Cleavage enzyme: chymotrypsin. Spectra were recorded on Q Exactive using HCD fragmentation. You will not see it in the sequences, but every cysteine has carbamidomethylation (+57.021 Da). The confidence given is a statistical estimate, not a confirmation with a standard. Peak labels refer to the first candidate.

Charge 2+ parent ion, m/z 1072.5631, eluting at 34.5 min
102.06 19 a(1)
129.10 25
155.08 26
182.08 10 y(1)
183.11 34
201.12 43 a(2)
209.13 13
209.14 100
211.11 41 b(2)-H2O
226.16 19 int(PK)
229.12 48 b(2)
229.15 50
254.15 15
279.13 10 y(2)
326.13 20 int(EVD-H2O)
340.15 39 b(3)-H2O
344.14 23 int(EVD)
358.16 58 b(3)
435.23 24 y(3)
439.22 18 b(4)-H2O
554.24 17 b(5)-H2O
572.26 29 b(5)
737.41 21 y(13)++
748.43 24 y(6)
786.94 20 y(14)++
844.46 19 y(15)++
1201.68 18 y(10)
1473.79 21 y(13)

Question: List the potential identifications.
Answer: {"EVEVDVSGQEPKVTIVRPY": "99%"}

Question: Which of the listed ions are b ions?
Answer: b2, b3 and b5.

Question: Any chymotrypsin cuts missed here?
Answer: The peptide contains none.

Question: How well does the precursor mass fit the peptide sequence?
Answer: The error is -2.1 ppm, given a calculated m/z of 1072.5653.

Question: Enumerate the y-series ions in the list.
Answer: y1, y2, y3, y6, y10, y13, y14 and y15.